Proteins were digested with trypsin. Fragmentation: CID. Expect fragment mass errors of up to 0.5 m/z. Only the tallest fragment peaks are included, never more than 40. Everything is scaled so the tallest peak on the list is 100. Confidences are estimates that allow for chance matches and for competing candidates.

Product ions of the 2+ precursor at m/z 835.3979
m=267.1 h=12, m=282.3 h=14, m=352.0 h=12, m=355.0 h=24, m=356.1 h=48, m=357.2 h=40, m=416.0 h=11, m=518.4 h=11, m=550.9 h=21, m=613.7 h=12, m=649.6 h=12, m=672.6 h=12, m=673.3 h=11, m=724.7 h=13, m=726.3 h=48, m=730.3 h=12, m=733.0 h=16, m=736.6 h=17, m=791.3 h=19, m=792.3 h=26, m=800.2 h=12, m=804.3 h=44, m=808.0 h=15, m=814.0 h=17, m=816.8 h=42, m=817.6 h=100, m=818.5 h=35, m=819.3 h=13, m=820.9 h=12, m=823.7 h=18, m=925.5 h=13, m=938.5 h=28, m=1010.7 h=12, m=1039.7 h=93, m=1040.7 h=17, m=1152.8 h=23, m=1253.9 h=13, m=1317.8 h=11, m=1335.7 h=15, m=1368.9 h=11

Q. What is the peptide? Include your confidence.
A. NSTNTLTDSSSNITSK
Assignment confidence: 0.99
Lower-ranked matches: none in contention

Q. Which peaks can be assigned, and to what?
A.
m/z 1039.7: y10
m/z 938.5: y9
m/z 1152.8: y11
m/z 823.7: y8
m/z 1040.7: y10 13C
m/z 736.6: y7
m/z 1335.7: b13
m/z 1253.9: y12
m/z 649.6: y6
m/z 1317.8: b13-H2O
m/z 518.4: b5

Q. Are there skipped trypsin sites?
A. None were missed.

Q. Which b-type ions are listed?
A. b5 and b13.